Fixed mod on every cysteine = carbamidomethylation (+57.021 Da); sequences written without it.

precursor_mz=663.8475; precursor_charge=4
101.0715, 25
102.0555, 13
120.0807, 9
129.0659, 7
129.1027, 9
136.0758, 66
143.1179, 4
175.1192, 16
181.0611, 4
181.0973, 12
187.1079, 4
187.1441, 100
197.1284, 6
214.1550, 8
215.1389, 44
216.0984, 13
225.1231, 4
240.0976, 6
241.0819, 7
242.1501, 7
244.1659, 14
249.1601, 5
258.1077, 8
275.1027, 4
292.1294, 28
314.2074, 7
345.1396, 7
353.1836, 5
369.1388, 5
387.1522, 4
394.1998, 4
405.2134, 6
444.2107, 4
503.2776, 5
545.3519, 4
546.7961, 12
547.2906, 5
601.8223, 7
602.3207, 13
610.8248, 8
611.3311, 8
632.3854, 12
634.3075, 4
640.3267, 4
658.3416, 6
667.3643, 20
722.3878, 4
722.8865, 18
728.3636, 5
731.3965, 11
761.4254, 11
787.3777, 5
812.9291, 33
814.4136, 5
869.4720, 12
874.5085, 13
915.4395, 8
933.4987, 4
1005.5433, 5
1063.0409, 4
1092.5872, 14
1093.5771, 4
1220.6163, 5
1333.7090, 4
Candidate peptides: {"TIVSQEEQIYQLQSMLESNKKR": "99%"}
PTMs: none | Mass error: +0.8 ppm | Share of listed intensity explained: 82% | Backbone bonds with an ion: 16 of 21 | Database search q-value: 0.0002 | Protein's organism: Salmo salar
Identified fragments:
ion	m/z
y1	175.12
y4	545.35
y5	632.39
y6	761.43
y7	874.51
y8	1005.54
y8++	503.28
y9	1092.59
y9++	546.80
y10++	610.82
y11	1333.71
y11++	667.36
y12++	731.40
y13++	812.93
y14++	869.47
y15++	933.50
b2	215.14
b3	314.21
b6	658.34
b7	787.38
b8	915.44
y10-H2O++	601.82
y12-H2O++	722.39
y12-NH3++	722.89
b2-H2O	197.13
b6-H2O	640.33
a2	187.14
VS internal	187.11
QI-CO internal	214.16
SQ internal	216.10
QE-H2O internal	240.10
QI internal	242.15
QE internal	258.11
YQ internal	292.13
SQE internal	345.14
QEE-H2O internal	369.14
QEE internal	387.15
QIY internal	405.21
VSQE internal	444.21
immonium Q	101.07
immonium E	102.06
immonium Y	136.08
y10++ isotope	611.33

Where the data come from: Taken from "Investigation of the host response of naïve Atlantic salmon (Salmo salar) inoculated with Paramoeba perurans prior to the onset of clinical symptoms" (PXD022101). The sample was sourced from Salmo salar. Sample conditions: material: blood serum. Enzymatic digestion was performed using trypsin. Instrument: Q Exactive; fragmentation: HCD.